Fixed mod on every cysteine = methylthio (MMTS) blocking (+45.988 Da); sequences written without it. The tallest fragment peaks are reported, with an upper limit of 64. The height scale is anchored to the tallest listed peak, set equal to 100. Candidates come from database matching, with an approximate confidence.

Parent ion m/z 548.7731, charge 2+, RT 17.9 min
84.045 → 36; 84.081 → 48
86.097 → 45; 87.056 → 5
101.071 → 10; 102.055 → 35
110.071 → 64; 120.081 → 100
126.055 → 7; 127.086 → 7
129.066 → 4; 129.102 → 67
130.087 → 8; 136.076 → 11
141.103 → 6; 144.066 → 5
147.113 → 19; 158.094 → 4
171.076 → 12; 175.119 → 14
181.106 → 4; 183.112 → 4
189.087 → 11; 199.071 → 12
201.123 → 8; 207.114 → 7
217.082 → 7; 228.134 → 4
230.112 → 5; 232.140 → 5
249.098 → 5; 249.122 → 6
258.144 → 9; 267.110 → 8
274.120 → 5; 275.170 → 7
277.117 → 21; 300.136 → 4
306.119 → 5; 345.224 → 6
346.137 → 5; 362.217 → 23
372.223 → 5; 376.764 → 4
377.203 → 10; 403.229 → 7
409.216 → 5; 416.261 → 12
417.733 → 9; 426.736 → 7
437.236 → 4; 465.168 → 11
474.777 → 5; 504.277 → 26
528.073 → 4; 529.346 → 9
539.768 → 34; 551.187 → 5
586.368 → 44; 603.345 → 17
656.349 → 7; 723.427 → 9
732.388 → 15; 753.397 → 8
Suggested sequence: EDEHGLALGR
Conf.: near certain
Monoisotopic mass: 1095.5309 Da | Cleavages seen: 8 of 9 | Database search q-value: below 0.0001 | Species: Diaphorina citri | Neutral mass: 1095.532 Da
Ion assignments: 175.119 [y1 +R], 232.140 [y2 +G], 345.224 [y3 +L], 416.261 [y4 +A], 529.346 [y5 +L], 586.368 [y6 +G], 723.427 [y7 +H], 362.217 [y7^2], 426.736 [y8^2 +E], 158.094 [y1-17], 417.733 [y8-18^2], 102.055 [a1], 217.082 [a2], 539.768 [parent-18^2], 84.045 [imm E-18], 86.097 [imm L/I], 110.071 [imm H]
Likely also present: ESFEVTQQK, 2+, precursor 548.27. Ions: 147.113 [y1], 275.170 [y2], 403.229 [y3], 504.277 [y4], 603.345 [y5], 732.388 [y6]

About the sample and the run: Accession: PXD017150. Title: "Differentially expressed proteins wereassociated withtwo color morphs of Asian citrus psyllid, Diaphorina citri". The specimen is from Diaphorina citri. The peptides result from digestion with trypsin. Acquisition instrument: Q Exactive.